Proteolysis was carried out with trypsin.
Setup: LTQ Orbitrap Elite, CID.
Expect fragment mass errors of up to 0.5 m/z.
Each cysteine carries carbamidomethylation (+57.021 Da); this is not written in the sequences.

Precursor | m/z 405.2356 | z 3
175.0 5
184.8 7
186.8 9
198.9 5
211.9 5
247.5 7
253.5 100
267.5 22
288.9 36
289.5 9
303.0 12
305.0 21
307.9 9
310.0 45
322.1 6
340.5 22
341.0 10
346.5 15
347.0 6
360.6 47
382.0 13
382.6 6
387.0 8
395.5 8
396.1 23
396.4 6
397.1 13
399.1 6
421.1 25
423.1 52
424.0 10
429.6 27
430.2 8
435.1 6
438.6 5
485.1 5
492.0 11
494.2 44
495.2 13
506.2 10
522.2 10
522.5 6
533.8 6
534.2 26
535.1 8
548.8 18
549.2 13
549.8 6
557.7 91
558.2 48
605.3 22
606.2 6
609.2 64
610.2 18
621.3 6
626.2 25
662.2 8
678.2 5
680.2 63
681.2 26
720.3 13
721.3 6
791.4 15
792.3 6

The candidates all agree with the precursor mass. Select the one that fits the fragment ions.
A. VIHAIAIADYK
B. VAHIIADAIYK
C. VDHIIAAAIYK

B; VAHIIADAIYK.

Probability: 0.99
Peak assignments: 247.5 [y4++]; 267.5 [b5++]; 303.0 [b6++]; 305.0 [y5++]; 310.0 [y2]; 340.5 [y6++]; 360.6 [b7++]; 396.1 [b8++]; 421.1 [b4]; 423.1 [y3]; 424.0 [y3 M+1]; 494.2 [y4]; 495.2 [y4 M+1]; 522.2 [y9++]; 534.2 [b5 or b10++]; 548.8 [y10-H2O++]; 557.7 [y10++]; 605.3 [b6]; 606.2 [b6 M+1]; 609.2 [y5]; 610.2 [y5 M+1]; 662.2 [y6-H2O]; 680.2 [y6]; 681.2 [y6 M+1]; 720.3 [b7]; 721.3 [b7 M+1]; 791.4 [b8]; 792.3 [b8 M+1]